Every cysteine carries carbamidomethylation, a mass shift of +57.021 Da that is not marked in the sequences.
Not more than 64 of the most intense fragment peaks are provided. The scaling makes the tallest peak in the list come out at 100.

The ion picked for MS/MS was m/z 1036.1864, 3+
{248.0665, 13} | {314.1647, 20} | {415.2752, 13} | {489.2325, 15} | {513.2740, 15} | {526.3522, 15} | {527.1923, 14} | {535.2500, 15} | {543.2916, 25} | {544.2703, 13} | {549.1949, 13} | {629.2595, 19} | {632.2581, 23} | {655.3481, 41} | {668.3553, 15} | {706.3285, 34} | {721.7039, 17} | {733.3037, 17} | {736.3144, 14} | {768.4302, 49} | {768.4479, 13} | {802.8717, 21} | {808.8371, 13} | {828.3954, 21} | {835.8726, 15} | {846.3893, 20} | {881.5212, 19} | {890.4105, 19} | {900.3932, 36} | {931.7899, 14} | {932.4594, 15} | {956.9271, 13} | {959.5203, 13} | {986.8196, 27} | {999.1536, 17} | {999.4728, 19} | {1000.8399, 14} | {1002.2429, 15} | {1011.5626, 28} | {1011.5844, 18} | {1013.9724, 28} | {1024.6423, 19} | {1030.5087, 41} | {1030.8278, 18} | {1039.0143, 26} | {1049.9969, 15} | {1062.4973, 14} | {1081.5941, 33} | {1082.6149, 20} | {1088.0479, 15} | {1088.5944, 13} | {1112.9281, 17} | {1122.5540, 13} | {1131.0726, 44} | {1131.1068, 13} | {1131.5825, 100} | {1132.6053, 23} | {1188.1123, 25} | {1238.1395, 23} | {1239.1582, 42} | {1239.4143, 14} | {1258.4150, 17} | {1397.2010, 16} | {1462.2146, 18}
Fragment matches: b3 (314.1647); y5 (655.3481); y6 (768.4302); b8-H2O (828.3954); b15^2 (835.8726); b8 (846.3893); y7 (881.5212); b16^2 (900.3932); y24^3 (931.7899); b17^2 (956.9271); prec-NH3^3 (1030.5087); y9 (1081.5941); y19-NH3^2 (1122.5540); y19^2 (1131.0726); y19^2 isotope (1131.5825); y21^2 (1238.1395); y24^2 (1397.2010)
Hits:
- LAESCATLSQEQHSQELLAELLTHLER: 0.90
Modified residues: only the fixed ones
Calculated mass: 3105.5401 Da
Explained intensity: 38%
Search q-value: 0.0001
From protein: FAST kinase domain-containing protein 4 (TBRG4, Q969Z0)
Location: 187-213
Species: Homo sapiens
Measured neutral mass: 3105.537 Da
Specificity: one end was not made by the enzyme
Residues whose order the peaks leave open: L1-E3, S4-A6, T7-L8, S9-Q15, A19-E20, T23-R27

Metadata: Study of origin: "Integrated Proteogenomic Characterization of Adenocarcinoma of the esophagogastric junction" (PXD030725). The sample was prepared from Homo sapiens. Recorded for this sample: material: esophagogastric junction tissue. Enzyme: trypsin. Instrument for these spectra: autoflex.